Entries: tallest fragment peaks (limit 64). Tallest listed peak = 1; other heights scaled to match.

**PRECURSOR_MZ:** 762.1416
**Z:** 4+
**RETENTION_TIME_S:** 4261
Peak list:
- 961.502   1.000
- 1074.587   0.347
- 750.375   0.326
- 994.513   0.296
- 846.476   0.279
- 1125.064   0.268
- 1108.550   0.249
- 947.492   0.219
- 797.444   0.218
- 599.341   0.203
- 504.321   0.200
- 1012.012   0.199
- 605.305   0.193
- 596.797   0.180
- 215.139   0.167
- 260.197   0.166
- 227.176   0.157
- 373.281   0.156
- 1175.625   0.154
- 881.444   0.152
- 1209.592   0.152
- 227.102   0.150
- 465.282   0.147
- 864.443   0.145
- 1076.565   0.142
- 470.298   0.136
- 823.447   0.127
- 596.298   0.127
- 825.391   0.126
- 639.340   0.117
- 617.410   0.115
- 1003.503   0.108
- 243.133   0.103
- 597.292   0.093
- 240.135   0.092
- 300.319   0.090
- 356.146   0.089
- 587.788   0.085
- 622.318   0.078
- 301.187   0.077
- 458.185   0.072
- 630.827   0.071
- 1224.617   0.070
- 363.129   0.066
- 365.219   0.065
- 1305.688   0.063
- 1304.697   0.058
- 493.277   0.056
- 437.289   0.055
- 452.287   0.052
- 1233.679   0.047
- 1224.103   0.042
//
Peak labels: {"a2": 215.139, "b2": 243.133, "internal PEE": 356.146, "y3": 365.219, "b4-18": 452.287, "b4": 470.298, "y4": 493.277, "b5": 599.341, "y5": 622.318, "y19^3": 750.375, "b7": 797.444, "y7": 864.443, "y16^2": 947.492, "y17-17^2": 1003.503, "y17^2": 1012.012, "y19^2": 1125.064, "y21^2": 1224.103, "y10": 1233.679}
Interpretation: LEKVEPTPEESQDMKALQKELEQFAK (0.90)
Modified residues: none | Error: -0.1 ppm | Share of listed intensity explained: 31% | Cleavages seen: 11 of 25 | From protein: POU domain, class 5, transcription factor 1 (Pou5f1, P20263) | Species: Mus musculus | Order not fixed by the main ion series: L1-E2, K3-V4, P6-T7, P8-E9, S11-A16, L17-K19, E20-L21, F24-K26

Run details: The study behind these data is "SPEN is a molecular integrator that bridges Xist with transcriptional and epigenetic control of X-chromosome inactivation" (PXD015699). The sample was prepared from Mus musculus. Experimental condition: material: nuclear extract; extract: GFP-trap immunoprecipitate. The enzyme used for digestion was trypsin. Recorded with HCD fragmentation (instrument: Q Exactive HF-X).